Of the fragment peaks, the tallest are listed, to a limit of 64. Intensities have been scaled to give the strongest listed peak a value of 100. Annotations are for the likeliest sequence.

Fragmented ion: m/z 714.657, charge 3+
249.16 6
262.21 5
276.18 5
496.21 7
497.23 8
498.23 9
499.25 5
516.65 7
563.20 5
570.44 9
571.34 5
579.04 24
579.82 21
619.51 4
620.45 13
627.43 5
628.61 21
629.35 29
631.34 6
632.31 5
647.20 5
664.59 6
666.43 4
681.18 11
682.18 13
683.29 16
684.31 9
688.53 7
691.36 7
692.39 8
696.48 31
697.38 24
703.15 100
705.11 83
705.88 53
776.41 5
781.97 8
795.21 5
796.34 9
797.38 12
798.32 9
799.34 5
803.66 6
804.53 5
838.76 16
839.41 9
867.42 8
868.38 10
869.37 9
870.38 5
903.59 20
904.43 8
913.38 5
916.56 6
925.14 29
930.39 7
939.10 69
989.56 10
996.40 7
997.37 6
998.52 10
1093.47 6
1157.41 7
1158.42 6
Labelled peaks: [(276.18, "y2 +EK"), (647.20, "y5 +EIE"), (776.41, "y6 +E"), (781.97, "y13++"), (838.76, "y14++ +N"), (903.59, "y15++ +E"), (939.10, "y16++ +A"), (629.35, "y5-H2O"), (249.16, "b2-NH3"), (563.20, "b5-NH3"), (691.36, "b6-H2O"), (692.39, "b6-NH3"), (925.14, "b16-H2O++"), (989.56, "b17-H2O++"), (998.52, "b17++ or y17-H2O++")]
Likeliest peptide: QHAENEGNTEKQEEIEEK
Confidence: 99%
PTMs: none | Calculated mass: 2140.9509 Da | Precursor neutral mass: 2140.949 Da

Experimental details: The biological source of the sample is Magallana gigas. The sample: material: gill mitochondria; extract: phosphoprotein-enriched mitochondrial proteins. The proteins underwent trypsin digestion. Fragment masses are of low resolution, good to about 0.5 m/z.